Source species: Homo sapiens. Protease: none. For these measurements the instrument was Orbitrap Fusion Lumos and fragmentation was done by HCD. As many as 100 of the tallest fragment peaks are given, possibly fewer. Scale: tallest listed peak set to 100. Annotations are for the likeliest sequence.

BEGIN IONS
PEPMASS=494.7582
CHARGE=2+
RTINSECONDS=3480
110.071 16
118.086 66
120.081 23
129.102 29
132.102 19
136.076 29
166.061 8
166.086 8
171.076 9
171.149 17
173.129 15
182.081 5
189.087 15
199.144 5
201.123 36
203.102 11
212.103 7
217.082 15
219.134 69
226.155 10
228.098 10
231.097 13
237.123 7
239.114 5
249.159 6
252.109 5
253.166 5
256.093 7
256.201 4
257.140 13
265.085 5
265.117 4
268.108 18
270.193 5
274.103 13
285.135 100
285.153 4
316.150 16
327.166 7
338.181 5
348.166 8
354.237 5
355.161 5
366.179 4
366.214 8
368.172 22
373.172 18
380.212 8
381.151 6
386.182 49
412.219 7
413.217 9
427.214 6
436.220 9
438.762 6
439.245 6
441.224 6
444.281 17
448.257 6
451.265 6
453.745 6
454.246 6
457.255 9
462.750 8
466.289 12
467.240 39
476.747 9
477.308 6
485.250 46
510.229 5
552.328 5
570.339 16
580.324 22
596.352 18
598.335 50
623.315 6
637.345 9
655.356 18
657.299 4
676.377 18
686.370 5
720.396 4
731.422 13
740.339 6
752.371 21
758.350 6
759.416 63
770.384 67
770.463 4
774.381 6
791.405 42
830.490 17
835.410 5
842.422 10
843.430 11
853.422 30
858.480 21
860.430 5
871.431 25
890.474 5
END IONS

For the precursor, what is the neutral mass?
The calculation (m/z − 1.00728) × 2 returns 987.502 Da.

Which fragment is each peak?
y1 at 118.086 | y2 at 219.134 | b2 at 285.135 | b3 at 386.182 | b4 at 485.250 | b5 at 598.335 | b6 at 655.356 | b7 at 770.384 | b8 at 871.431 | b8++ at 436.220 | y2-H2O at 201.123 | y3-H2O at 316.150 | y4-H2O at 373.172 | y7-H2O at 686.370 | y8-H2O++ at 412.219 | b3-H2O at 368.172 | b4-H2O at 467.240 | b5-H2O at 580.324 | b6-H2O at 637.345 | b7-H2O at 752.371 | b8-H2O at 853.422 | b8-H2O++ at 427.214 | a2 at 257.140 | a4 at 457.255 | a5 at 570.339 | a8 at 843.430 | DT-CO internal at 189.087 | DT internal at 217.082 | HT internal at 239.114 | GDT-H2O internal at 256.093 | GDT internal at 274.103 | HTV internal at 338.181 | HTVI internal at 451.265 | imm(H) at 110.071 | imm(F) at 120.081

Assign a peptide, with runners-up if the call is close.
FHTVIGDTV [0.99]

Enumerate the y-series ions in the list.
y1 and y2.

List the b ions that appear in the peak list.
b2, b3, b4, b5, b6, b7 and b8.

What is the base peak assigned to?
You are looking at b2 at m/z 285.135, which corresponds to the first 2 residues (FH), charge 1+.